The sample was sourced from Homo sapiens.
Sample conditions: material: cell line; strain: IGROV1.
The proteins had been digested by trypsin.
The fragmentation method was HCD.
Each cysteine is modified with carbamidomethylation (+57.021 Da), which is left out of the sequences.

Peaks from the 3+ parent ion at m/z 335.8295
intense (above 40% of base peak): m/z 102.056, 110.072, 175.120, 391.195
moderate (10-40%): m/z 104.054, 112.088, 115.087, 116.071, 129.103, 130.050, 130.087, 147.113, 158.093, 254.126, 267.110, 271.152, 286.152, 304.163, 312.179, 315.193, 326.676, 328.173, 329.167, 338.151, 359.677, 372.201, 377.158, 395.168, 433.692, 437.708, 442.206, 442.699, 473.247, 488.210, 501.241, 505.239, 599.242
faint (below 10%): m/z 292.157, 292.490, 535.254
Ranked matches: {"NRTENSER": "99%"}
Calculated monoisotopic mass: 1004.4635 Da | Backbone bonds with an ion: 6 of 7 | Source protein: Ras GTPase-activating-like protein IQGAP1 (IQGAP1, P46940) | Stretches of unproven order: N1-R2
Peak labels:
102.056	E immonium
112.088	R-NH3 immonium
158.093	y1-NH3
175.120	y1
254.126	b2-NH3
271.152	b2
286.152	y2-H2O
304.163	y2
372.201	b3
391.195	y3
437.708	y7-NH3++
473.247	a4
488.210	y4-NH3
501.241	b4
505.239	y4